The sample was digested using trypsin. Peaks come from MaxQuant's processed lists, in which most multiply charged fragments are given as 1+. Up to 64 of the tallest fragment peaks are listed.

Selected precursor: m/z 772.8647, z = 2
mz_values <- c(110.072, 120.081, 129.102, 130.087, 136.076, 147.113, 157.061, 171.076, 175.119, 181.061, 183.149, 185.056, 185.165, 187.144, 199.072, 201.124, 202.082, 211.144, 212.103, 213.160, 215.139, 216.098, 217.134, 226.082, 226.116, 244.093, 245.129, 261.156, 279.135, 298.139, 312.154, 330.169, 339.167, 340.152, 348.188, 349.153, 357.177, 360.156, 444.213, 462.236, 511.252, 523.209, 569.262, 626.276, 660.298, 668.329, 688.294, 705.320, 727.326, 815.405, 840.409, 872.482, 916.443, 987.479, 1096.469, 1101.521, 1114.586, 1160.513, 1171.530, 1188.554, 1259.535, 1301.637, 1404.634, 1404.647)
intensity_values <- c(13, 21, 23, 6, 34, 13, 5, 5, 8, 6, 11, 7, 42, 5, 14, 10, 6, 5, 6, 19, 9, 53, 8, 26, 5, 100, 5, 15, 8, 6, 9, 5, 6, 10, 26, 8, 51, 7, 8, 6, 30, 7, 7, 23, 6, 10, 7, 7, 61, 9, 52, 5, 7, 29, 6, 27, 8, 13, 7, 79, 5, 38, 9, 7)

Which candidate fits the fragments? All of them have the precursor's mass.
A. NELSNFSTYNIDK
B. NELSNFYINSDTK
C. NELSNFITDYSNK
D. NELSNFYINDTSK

Which one? C, NELSNFITDYSNK. Match counts for b and y ions: 10 for A, 10 for B, 15 for C and 10 for D.

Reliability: 99%
Peaks accounted for: 147.11 = y(1), 261.16 = y(2), 348.19 = y(3), 511.25 = y(4), 626.28 = y(5), 727.33 = y(6), 840.41 = y(7), 987.48 = y(8), 1101.52 = y(9), 1188.55 = y(10), 1301.64 = y(11), 244.09 = b(2), 357.18 = b(3), 444.21 = b(4), 705.32 = b(6), 129.10 = y(1)-18, 130.09 = y(1)-17, 1171.53 = y(10)-17, 226.08 = b(2)-18, 339.17 = b(3)-18, 340.15 = b(3)-17, 688.29 = b(6)-17, 216.10 = a(2), 187.14 = int. IT-28, 201.12 = int. LS, 202.08 = int. SN, 215.14 = int. IT, 312.15 = int. ELS-18, 330.17 = int. ELS, 349.15 = int. SNF, 462.24 = int. LSNF, 120.08 = imm F, 136.08 = imm Y